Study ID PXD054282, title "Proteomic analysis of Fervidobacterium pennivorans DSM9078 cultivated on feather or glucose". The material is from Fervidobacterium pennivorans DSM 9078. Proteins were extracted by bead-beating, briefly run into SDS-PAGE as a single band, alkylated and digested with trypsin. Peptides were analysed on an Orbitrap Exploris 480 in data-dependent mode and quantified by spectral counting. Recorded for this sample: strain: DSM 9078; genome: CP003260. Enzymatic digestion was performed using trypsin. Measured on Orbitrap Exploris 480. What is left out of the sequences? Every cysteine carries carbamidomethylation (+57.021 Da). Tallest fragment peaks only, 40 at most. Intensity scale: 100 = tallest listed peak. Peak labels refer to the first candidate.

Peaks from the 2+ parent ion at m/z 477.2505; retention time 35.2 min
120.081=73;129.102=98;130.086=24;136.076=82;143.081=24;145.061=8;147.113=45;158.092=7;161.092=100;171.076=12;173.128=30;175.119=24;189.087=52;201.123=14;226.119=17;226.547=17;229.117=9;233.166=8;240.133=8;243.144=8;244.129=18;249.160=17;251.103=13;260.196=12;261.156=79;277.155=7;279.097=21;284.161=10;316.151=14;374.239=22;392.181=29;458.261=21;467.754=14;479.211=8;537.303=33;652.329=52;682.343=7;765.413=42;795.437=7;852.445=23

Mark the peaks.
y1 147.113, y2 261.156, y3 374.239, y4 537.303, y5 652.329, y6 765.413, y7 852.445, b2 189.087, y1-H2O 129.102, y1-NH3 130.086, y2-H2O 243.144, y2-NH3 244.129, b2-H2O 171.076, b3-H2O 284.161, a2 161.092, internal-SL-CO 173.128, internal-SL 201.123, internal-LD 229.117, internal-YI-CO 249.160, internal-DY-CO 251.103, internal-YI 277.155, internal-DY 279.097, internal-SLD 316.151, internal-LDY 392.181, internal-SLDY 479.211, Imm-Y 136.076

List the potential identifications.
  TSLDYINK (0.99)